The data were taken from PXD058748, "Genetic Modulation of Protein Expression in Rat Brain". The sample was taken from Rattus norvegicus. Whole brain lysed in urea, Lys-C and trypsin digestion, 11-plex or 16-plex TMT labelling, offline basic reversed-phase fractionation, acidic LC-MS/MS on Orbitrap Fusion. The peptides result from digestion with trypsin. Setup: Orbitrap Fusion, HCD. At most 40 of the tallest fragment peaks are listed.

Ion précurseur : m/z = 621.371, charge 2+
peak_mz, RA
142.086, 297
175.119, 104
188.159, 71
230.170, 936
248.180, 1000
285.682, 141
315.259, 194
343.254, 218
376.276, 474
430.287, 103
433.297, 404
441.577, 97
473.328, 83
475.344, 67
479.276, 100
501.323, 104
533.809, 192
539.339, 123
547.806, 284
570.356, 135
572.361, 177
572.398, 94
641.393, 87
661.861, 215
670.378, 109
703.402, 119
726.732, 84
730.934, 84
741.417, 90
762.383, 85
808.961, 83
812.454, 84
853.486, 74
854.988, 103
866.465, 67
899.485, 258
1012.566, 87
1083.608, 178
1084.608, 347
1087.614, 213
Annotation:
intact tag 230.170
a1 315.259
b1 343.254
y1 376.276
b2 430.287
a3 473.328
b3 501.323
y2 539.339
b4 572.361
y3 670.378
b5 703.402
y4 741.417
y5 812.454
b6 866.465
y6 899.485
Top candidate: (tmt)-ISAAMYK(tmt) [firm, 99%]
PTMs: a TMT 6/10/11-plex tag on the N-terminus and a TMT 6/10/11-plex tag on K7; Chemical formula: C51[13C]8H98N10[15N]2O14S; Calculated monoisotopic mass: 1240.7255 Da; Share of listed intensity explained: 40%; Observed mass: 1240.727 Da